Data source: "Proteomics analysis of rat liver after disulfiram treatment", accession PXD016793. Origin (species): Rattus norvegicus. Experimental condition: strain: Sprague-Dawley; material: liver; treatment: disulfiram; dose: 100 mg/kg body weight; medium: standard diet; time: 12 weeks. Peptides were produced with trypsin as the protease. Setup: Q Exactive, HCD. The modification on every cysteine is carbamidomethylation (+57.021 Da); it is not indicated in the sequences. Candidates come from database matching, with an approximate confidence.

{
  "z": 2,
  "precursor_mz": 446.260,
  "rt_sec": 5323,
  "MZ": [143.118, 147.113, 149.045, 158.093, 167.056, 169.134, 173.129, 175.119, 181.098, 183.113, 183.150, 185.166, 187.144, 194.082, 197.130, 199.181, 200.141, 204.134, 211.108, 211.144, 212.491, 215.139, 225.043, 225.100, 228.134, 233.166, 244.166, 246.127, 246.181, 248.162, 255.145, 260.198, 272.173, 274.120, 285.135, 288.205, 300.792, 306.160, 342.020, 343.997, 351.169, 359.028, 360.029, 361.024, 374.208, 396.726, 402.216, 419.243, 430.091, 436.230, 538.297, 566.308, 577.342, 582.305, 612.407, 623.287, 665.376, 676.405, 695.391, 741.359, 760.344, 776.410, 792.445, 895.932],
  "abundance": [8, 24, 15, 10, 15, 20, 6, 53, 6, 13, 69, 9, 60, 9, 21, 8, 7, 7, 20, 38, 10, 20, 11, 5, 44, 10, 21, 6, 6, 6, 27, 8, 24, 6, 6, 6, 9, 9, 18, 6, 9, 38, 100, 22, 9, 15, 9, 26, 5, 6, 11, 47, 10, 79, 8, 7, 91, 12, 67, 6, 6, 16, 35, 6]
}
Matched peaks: y1-NH3 158.093 | a2 169.134 | y1 175.119 | b2 197.130 | y2 306.160 | PLY internal 374.208 | y6(2+) 396.726 | y3-NH3 402.216 | y3 419.243 | y4 582.305 | y5 695.391 | y6 792.445
Proposed sequence: VPLYIMR
Assignment confidence: confident, 99%
Elemental formula: C42H70N10O9S
Calculated monoisotopic mass: 890.5048 Da
Matched intensity: 27%
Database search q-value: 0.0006
Observed mass: 890.505 Da
Residues whose order the peaks leave open: none